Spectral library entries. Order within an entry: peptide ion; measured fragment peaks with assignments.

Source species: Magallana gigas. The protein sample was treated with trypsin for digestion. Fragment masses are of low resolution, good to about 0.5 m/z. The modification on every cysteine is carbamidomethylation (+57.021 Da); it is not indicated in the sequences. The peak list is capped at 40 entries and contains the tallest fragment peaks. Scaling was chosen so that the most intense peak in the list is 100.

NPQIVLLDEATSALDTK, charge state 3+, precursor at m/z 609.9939
248.2/7 y2
355.2/25
363.3/6 y3
476.3/10 y4
479.3/13
502.7/4 b9-H2O++
511.7/6
516.7/4
528.0/5
533.7/5
547.4/27 y5 or b10++
549.4/4
552.4/8 b5
566.2/16
588.7/7
589.5/6
592.4/13
593.2/7
598.2/100 b11++
600.6/6
623.5/6
632.5/17 b12-H2O++
634.4/13 y6
665.5/6 b6
668.1/23 b13-H2O++
677.0/8 b13++
679.6/8 y13-H2O++
733.7/14 b14++
735.5/18 y7
736.6/11 y7 isotope
744.9/6 y14++
778.5/8 b7
781.8/10
782.5/14
800.1/5 y15-H2O++
801.6/10
806.4/6 y8
822.6/11
841.3/4
1022.6/4 b9
Reliability: 0.99

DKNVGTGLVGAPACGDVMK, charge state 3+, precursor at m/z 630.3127
377.3/11 y3
439.4/100 y8++
457.4/11 b4
474.9/11 y9++
484.1/10
492.9/23
498.0/74 b11-H2O++
498.9/14
503.4/19 y10++
506.9/38 b11++
511.3/10
549.6/18
553.0/18 y11++
585.5/17
606.0/10
612.1/18
613.1/12
615.1/10
616.1/10
618.2/53
620.6/35
621.5/37
653.3/11
686.3/14
717.7/10
718.4/18
720.8/25
766.4/62 y16++
785.4/15 b8
823.9/59
838.2/12
877.4/100 y8
878.4/35 y8 isotope
879.4/10
880.5/10
884.5/13 b9
1005.5/19 y10
1006.4/10 y10 isotope
1012.6/27 b11
1013.6/11 b11 isotope
Reliability: 0.99

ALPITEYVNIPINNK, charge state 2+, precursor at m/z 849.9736
375.3/6 y3
568.4/6 y5-NH3
571.4/4
585.4/100 y5
586.4/10 y5 isotope
607.5/4 b6-H2O
698.5/9 y6
735.8/7
736.6/7
748.9/4 y13-H2O++
749.5/7
758.1/90 y13++
788.5/7 b7
812.5/18 y7
813.6/6 y7 isotope
814.6/4
817.7/4
823.8/20
831.5/11
832.7/17
833.6/4
837.7/6
840.8/8
887.5/11 b8
911.6/13 y8
912.6/4 y8 isotope
930.5/7
1001.6/10 b9
1002.5/4 b9 isotope
1060.3/4
1074.6/17 y9
1075.6/6 y9 isotope
1096.6/5 b10-H2O
1097.6/7 b10-NH3
1103.3/7
1104.1/6
1114.6/85 b10
1115.6/21 b10 isotope
1203.7/5 y10
1324.9/4 b12
Reliability: 0.99

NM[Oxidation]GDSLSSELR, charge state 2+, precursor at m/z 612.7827
262.1/3 b2
357.1/3
448.4/3
504.4/5 y4
527.4/8
541.3/4
555.6/4
560.2/100
560.9/10
564.0/9
569.5/3
572.4/4
574.4/4 y5-NH3
578.0/14
580.0/3
580.9/6
585.5/2
586.7/7
589.5/2
590.7/3
591.5/12 y5
592.2/16
594.4/8
595.4/13
596.3/2
597.4/4
600.4/2
601.3/3
603.5/29
604.3/14
698.5/3
708.5/6
740.4/2
788.2/3
789.0/3
791.4/4
940.4/3
948.5/3
963.5/11 y9
964.5/5 y9 isotope
Reliability: 0.95